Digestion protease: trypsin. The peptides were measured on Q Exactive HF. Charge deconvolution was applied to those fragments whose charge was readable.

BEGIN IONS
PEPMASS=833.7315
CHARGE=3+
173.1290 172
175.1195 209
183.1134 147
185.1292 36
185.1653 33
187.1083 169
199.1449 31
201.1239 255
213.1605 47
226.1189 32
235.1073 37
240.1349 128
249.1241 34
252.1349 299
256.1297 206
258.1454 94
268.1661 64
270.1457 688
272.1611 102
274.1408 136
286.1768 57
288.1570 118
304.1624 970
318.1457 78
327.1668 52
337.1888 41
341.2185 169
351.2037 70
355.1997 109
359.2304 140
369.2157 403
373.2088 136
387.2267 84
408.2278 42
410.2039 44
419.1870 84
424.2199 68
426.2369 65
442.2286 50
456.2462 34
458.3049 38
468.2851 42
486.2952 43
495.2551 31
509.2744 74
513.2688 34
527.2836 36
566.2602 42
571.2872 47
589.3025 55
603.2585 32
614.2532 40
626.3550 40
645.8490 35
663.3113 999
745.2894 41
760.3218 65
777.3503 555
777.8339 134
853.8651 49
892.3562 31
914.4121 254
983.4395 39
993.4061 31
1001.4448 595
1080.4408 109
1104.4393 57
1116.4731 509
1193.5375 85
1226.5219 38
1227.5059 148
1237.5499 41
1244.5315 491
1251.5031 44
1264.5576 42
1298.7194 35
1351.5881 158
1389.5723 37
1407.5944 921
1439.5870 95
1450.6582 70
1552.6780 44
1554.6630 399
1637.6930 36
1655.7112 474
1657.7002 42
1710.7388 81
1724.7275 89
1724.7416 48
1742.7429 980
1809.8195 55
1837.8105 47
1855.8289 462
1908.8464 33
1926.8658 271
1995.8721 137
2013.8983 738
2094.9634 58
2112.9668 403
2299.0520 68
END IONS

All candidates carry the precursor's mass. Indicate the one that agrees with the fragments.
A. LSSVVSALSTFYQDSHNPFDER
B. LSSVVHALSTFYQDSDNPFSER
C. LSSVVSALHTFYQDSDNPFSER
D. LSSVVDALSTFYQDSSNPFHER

The answer is A, LSSVVSALSTFYQDSHNPFDER. Matched b and y ions stand at 24 for A, 10 for B, 13 for C and 11 for D.

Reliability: 99%
Peak assignments: y_1+ = 175.1195; y_2+ = 304.1624; y_3+ = 419.1870; y_4+ = 566.2602; y_5+ = 663.3113; y_6+ = 777.3503; y_7+ = 914.4121; y_8+ = 1001.4448; y_9+ = 1116.4731; y_10+ = 1244.5315; y_11+ = 1407.5944; y_12+ = 1554.6630; y_12++ = 777.8339; y_13+ = 1655.7112; y_14+ = 1742.7429; y_15+ = 1855.8289; y_16+ = 1926.8658; y_17+ = 2013.8983; y_18+ = 2112.9668; y_20+ = 2299.0520; b_2+ = 201.1239; b_3+ = 288.1570; b_4+ = 387.2267; b_5+ = 486.2952; y_6-NH3+ = 760.3218; y_8-H2O+ = 983.4395; y_10-H2O+ = 1226.5219; y_10-NH3+ = 1227.5059; y_10-NH3++ = 614.2532; y_11-H2O+ = 1389.5723; y_13-H2O+ = 1637.6930; y_14-H2O+ = 1724.7275; y_15-H2O+ = 1837.8105; y_16-H2O+ = 1908.8464; y_17-H2O+ = 1995.8721; y_18-H2O+ = 2094.9634; b_2-H2O+ = 183.1134; b_3-H2O+ = 270.1457; b_4-H2O+ = 369.2157; b_5-H2O+ = 468.2851; b_7-H2O+ = 626.3550; a_2+ = 173.1290; a_4+ = 359.2304; int(AL) = 185.1292; int(SV) = 187.1083; int(VV) = 199.1449; int(VSA-H2O) = 240.1349; int(TF) = 249.1241; int(SSV-H2O) = 256.1297; int(VSA) = 258.1454; int(SVV-H2O) = 268.1661; int(SAL) = 272.1611; int(SSV) = 274.1408; int(SVV) = 286.1768; int(SSVV) = 373.2088